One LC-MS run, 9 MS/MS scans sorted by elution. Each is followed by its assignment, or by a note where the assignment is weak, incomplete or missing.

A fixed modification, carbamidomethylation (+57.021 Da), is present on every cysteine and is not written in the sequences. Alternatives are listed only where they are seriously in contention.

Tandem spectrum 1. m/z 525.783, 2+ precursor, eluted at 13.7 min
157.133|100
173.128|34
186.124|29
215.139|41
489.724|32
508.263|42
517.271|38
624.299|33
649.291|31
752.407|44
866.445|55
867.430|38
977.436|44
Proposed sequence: ALNKENSFK (confidence 0.90)
PTMs: none; Chemical formula: C46H75N13O15; Calculated mass: 1049.5506 Da; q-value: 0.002; Species: Aquifex aeolicus; Observed mass: 1049.551 Da; Order not shown by the fragments: A1-L2, E5-K9
Ion assignments:
  157.133 a_2
  517.271 prec-NH3++
  624.299 y_5
  752.407 y_6
  866.445 y_7

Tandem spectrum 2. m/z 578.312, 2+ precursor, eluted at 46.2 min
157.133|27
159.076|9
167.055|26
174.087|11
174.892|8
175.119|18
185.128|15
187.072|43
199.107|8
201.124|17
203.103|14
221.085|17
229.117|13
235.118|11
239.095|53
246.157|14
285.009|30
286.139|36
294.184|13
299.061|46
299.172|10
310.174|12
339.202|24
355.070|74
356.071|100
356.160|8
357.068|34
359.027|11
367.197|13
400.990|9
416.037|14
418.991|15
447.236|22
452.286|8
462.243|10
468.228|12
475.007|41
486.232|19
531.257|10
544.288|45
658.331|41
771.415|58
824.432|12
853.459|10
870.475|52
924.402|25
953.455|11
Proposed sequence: EGVVLNPHYK (confidence 0.99)
PTMs: none; Chemical formula: C53H82N14O15; Calculated mass: 1154.6084 Da; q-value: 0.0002; Species: Aquifex aeolicus; Observed mass: 1154.609 Da; Order not shown by the fragments: E1-G2, Y9-K10
Ion assignments:
  159.076 a_2
  187.072 b_2
  286.139 b_3
  310.174 y_2
  367.197 b_4-H2O
  447.236 y_3
  462.243 int. LNPH
  544.288 y_4
  658.331 y_5
  771.415 y_6
  853.459 y_7-NH3
  870.475 y_7

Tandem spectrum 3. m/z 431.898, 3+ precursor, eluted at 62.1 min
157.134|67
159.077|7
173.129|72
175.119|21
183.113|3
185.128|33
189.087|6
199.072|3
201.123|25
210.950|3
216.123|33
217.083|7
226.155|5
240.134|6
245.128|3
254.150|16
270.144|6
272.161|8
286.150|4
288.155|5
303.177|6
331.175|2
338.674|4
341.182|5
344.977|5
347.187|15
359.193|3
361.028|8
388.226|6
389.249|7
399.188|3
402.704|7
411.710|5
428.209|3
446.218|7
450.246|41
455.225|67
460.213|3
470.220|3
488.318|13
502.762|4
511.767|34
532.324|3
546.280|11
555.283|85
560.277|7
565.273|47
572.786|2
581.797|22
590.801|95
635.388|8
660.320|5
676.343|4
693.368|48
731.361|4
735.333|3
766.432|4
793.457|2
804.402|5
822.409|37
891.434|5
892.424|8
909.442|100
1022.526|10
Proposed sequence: LASLSEKDFQR (confidence 0.99)
PTMs: none; Chemical formula: C56H92N16O19; Calculated mass: 1292.6725 Da; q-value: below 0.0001; Species: Aquifex aeolicus; Observed mass: 1292.672 Da; Order not shown by the fragments: none
Ion assignments:
  157.134 a_2
  159.077 int. AS
  173.129 int. SL-CO
  175.119 y_1
  183.113 int. SL-H2O
  185.128 b_2
  189.087 int. SE-CO
  199.072 int. SE-H2O
  201.123 int. SL
  217.083 int. SE
  254.150 b_3-H2O
  270.144 int. SLS-H2O
  272.161 b_3
  286.150 y_2-NH3
  288.155 int. SLS
  303.177 y_2
  338.674 y_5-NH3++
  347.187 y_5++
  359.193 int. ASLS
  402.704 y_6-H2O++
  411.710 y_6++
  446.218 y_7-H2O++
  450.246 y_3
  455.225 y_7++
  502.762 y_8-H2O++
  511.767 y_8++
  546.280 y_9-H2O++
  555.283 y_9++
  565.273 y_4
  581.797 y_10-H2O++
  590.801 y_10++
  676.343 y_5-NH3
  693.368 y_5
  804.402 y_6-H2O
  822.409 y_6
  891.434 y_7-H2O
  892.424 y_7-NH3
  909.442 y_7
  1022.526 y_8

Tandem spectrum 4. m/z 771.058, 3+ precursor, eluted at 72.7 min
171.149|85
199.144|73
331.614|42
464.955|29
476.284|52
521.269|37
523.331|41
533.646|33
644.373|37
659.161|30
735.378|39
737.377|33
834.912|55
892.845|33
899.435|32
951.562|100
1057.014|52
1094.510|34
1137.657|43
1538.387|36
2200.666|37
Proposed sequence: VVESVEGDTCVNAPPISKPGQK (confidence 0.60)
Observed mass: 2310.152 Da
Ion assignments:
  171.149 a_2
  199.144 b_2
  476.284 y_9++
  644.373 y_6
  834.912 y_16++
  899.435 y_17++
  951.562 y_9
  1057.014 y_20++

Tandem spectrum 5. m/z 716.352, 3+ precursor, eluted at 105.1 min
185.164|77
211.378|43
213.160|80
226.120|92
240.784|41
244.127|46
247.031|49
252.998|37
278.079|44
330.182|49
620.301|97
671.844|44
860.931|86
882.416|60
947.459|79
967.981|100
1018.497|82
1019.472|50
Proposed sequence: GSVVDAEFPAGVAGGNVETSQR (confidence 0.60)
Observed mass: 2146.034 Da
Ion assignments:
  226.120 b_3-H2O
  244.127 b_3
  620.301 y_5
  671.844 y_14++
  947.459 y_9
  1018.497 y_10

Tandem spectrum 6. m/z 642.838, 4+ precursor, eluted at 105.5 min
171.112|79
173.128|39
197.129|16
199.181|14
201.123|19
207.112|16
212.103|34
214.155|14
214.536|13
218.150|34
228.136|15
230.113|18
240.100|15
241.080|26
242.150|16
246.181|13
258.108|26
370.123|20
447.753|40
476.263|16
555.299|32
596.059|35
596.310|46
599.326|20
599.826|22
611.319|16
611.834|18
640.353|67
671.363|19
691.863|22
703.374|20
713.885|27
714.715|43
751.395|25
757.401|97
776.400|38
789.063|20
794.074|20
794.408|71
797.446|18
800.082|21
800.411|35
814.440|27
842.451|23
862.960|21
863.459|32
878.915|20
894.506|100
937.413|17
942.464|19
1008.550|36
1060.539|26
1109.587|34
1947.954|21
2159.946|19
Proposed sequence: AVQEEAEKGLSFGLTNPHEVTLAK (confidence 0.99)
PTMs: none; Chemical formula: C113H182N30O38; Calculated mass: 2567.3231 Da; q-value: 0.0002; Species: Aquifex aeolicus; Observed mass: 2567.323 Da; Order not shown by the fragments: A1-V2, Q3-E5, A6-K8, H18-L22, A23-K24
Ion assignments:
  171.112 b_2
  201.123 y_2-NH3
  212.103 int. NP
  218.150 y_2
  228.136 int. VQ
  230.113 int. QE-CO
  258.108 int. QE
  447.753 y_8++
  476.263 y_13+++
  555.299 y_10++
  611.834 y_11++
  640.353 y_12++
  671.363 y_19+++
  713.885 y_13++
  757.401 y_14++
  797.446 y_7
  800.082 y_22+++
  800.411 y_22+++ iso1
  842.451 y_16++
  894.506 y_8
  942.464 b_9
  1008.550 y_9
  1060.539 b_20-NH3++
  1109.587 y_10

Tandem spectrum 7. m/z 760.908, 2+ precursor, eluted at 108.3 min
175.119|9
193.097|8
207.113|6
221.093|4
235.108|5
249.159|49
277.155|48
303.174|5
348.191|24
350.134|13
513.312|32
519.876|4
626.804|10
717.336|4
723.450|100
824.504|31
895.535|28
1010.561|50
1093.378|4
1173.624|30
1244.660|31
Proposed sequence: LYAYDATPIPIQR (confidence 0.99)
PTMs: none; Chemical formula: C71H109N17O20; Calculated mass: 1519.8035 Da; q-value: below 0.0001; Species: Aquifex aeolicus; Observed mass: 1519.801 Da; Order not shown by the fragments: L1-Y2, P8-I9, P10-I11
Ion assignments:
  175.119 y_1
  207.113 int. YA-CO
  235.108 int. YA
  249.159 a_2
  277.155 b_2
  303.174 y_2
  348.191 b_3
  350.134 int. AYD
  513.312 y_4
  723.450 y_6
  824.504 y_7
  895.535 y_8
  1010.561 y_9
  1173.624 y_10
  1244.660 y_11

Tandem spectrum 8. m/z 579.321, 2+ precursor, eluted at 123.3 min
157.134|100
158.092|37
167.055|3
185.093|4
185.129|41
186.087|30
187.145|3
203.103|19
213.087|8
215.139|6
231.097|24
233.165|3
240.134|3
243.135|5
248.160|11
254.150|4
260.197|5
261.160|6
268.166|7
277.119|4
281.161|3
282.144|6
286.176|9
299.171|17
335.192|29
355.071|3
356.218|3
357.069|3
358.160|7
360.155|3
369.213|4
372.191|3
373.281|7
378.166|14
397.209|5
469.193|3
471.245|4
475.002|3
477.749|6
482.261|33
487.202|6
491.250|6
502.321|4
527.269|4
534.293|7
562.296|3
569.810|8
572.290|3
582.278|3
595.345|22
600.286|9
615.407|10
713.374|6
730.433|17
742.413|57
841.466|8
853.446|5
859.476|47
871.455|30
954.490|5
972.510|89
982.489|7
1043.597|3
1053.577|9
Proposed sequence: NAIEDLELLK (confidence 0.90)
PTMs: none; Chemical formula: C51H88N12O18; Calculated mass: 1156.6340 Da; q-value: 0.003; Species: Aquifex aeolicus; Observed mass: 1156.627 Da; Order not shown by the fragments: L9-K10
Ion assignments:
  158.092 a_2
  186.087 b_2
  260.197 y_2
  281.161 b_3-H2O
  282.144 b_3-NH3
  299.171 b_3
  356.218 int. LEL
  358.160 int. IED
  373.281 y_3
  471.245 int. IEDL
  487.202 int. EDLE
  502.321 y_4
  615.407 y_5
  730.433 y_6
  841.466 y_7-H2O
  859.476 y_7
  1043.597 y_9
Looks chimeric with: ALTEFLFSTK [z=2] - b_2 185.129, y_2 248.160, b_3 286.176, y_3 335.192, y_4 482.261, y_5 595.345, y_6 742.413, y_7 871.455

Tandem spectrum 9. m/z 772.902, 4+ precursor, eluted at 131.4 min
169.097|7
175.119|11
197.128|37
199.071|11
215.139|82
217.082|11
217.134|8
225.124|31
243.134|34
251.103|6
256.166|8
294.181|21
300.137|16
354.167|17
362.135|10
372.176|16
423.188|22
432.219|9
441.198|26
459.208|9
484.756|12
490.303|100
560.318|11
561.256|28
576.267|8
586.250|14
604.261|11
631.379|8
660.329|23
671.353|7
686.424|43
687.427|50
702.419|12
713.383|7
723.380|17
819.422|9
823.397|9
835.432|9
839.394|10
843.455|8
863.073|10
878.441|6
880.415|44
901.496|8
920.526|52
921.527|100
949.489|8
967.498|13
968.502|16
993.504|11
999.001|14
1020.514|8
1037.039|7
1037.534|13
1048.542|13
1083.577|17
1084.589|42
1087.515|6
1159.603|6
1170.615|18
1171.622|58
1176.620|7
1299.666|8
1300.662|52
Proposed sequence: LTKPDGTPISVSELKEGDEVLGYVEEAGR (confidence 0.90)
PTMs: none; Chemical formula: C134H218N34O49; Calculated mass: 3087.5612 Da; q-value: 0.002; Species: Aquifex aeolicus; Observed mass: 3087.579 Da; Order not shown by the fragments: L1-T2, K3-T7, P8-E19, E26-G28
Ion assignments:
  175.119 y_1
  197.128 b_2-H2O
  215.139 b_2
  432.219 y_4
  561.256 y_5
  660.329 y_6
  713.383 b_7
  823.397 y_7
  843.455 b_24+++
  880.415 y_8
  993.504 y_9
  999.001 b_19++
  1048.542 b_20++

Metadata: This one is from Aquifex aeolicus. Shotgun proteomic profiling of the chemolithoautotrophic hyperthermophile Aquifex aeolicus grown on hydrogen, thiosulfate and CO2, to check which carbon fixation enzymes (reverse TCA cycle, putative Wood-Ljungdahl-like pathway) are produced. These two runs are duplicate total-protein extracts prepared with the S-Trap method; there is no experimental contrast. Protease for the digest: trypsin. MS2 spectra: HCD, acquired on Q Exactive.